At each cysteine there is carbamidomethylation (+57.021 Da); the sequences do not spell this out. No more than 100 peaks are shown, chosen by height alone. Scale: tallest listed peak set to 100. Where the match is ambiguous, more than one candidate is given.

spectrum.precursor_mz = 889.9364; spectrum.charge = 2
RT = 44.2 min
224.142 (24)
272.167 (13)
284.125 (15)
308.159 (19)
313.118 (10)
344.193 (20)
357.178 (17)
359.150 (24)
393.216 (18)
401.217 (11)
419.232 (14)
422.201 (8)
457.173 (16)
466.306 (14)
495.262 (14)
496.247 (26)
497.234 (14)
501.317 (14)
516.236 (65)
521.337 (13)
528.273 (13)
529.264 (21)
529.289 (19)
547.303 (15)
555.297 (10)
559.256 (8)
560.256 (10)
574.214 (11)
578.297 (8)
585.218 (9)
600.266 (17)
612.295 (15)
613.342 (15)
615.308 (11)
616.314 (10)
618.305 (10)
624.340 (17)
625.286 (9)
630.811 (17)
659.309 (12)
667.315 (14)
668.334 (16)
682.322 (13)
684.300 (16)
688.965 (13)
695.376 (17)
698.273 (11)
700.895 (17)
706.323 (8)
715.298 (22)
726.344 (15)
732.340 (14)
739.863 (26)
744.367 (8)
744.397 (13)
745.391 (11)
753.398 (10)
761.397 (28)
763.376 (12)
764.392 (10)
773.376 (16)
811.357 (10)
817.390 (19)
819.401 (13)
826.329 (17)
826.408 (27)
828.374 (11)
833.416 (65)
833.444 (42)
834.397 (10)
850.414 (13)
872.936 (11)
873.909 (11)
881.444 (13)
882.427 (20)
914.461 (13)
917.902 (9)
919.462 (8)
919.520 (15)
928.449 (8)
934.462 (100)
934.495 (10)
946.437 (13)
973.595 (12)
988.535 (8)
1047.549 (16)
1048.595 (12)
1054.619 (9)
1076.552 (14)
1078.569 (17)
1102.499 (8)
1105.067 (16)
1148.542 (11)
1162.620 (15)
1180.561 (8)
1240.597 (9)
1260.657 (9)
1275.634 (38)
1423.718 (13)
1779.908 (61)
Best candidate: GAIDFNNLTAFVN[+0.9840]EPR - near certain, 98%
Calculated mass: 1777.8635 Da
Explained intensity: 28%
Protein match: TonB-dependent receptor (CCNA_02048, A0A0H3C9P0)
Protein positions: 701-716
Protein's organism: Caulobacter vibrioides
Precursor neutral mass: 1777.858 Da
Order taken from the database: G1-D4, A10-F11, P15-R16
Annotated peaks:
272.167 → y2
401.217 → y3
516.236 → y4
615.308 → y5
833.416 → y7
934.462 → y8
1047.549 → y9
1275.634 → y11
357.178 → b4
732.340 → b7
744.367 → y6-H2O
817.390 → y14-NH3^2
224.142 → b3-H2O
600.266 → b6-H2O
715.298 → b7-NH3
828.374 → b8-NH3
928.449 → b9-H2O
419.232 → int TAFV

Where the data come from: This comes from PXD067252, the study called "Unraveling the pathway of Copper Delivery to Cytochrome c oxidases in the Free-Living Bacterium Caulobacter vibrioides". The sample comes from Caulobacter vibrioides NA1000. Sample conditions: strain: NA1000; material: whole cells. Proteins were digested with trypsin. For these measurements the instrument was timsTOF Pro.